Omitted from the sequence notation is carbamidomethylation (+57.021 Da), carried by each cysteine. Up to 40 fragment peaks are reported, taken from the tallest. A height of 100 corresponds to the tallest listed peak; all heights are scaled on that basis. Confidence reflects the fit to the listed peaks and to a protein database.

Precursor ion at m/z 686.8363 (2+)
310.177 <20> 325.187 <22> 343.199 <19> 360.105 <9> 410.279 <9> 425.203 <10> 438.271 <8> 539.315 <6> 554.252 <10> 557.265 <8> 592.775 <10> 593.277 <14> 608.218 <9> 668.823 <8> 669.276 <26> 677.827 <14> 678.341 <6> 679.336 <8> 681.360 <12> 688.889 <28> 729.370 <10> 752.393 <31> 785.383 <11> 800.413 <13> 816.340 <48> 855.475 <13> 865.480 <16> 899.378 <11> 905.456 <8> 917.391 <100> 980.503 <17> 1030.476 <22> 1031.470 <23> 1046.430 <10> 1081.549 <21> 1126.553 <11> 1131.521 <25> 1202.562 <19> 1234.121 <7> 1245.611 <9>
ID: GLATLTFDEDYK
How sure: very high
Other possibilities: none close
Modifications: none
Molecular formula: C62H93N13O22
Theoretical neutral mass: 1371.6558 Da
Precursor mass error: +1.6 ppm
Backbone bonds with an ion: 9 of 11
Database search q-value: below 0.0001
Peak annotations:
310.177 <20>(y2) 325.187 <22>(b4-H2O) 343.199 <19>(b4) 360.105 <9>(internal DED) 410.279 <9>(unknown) 425.203 <10>(y3) 438.271 <8>(b5-H2O) 539.315 <6>(unknown) 554.252 <10>(y4) 557.265 <8>(y9-H2O^2) 592.775 <10>(y10-H2O^2) 593.277 <14>(y10-NH3^2) 608.218 <9>(unknown) 668.823 <8>(unknown) 669.276 <26>(y5) 677.827 <14>(parent-H2O^2) 678.341 <6>(unknown) 679.336 <8>(unknown) 681.360 <12>(unknown) 688.889 <28>(unknown) 729.370 <10>(unknown) 752.393 <31>(unknown) 785.383 <11>(unknown) 800.413 <13>(unknown) 816.340 <48>(y6) 855.475 <13>(unknown) 865.480 <16>(unknown) 899.378 <11>(y7-H2O) 905.456 <8>(unknown) 917.391 <100>(y7) 980.503 <17>(unknown) 1030.476 <22>(y8) 1031.470 <23>(unknown) 1046.430 <10>(unknown) 1081.549 <21>(unknown) 1126.553 <11>(unknown) 1131.521 <25>(y9) 1202.562 <19>(y10) 1234.121 <7>(unknown) 1245.611 <9>(unknown)

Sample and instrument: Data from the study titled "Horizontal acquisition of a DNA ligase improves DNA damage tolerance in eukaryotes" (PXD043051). The sample comes from Adineta vaga. Conditions of this sample: material: whole animal soluble protein extract. Enzyme: trypsin. Tandem mass spectra were obtained on timsTOF Pro.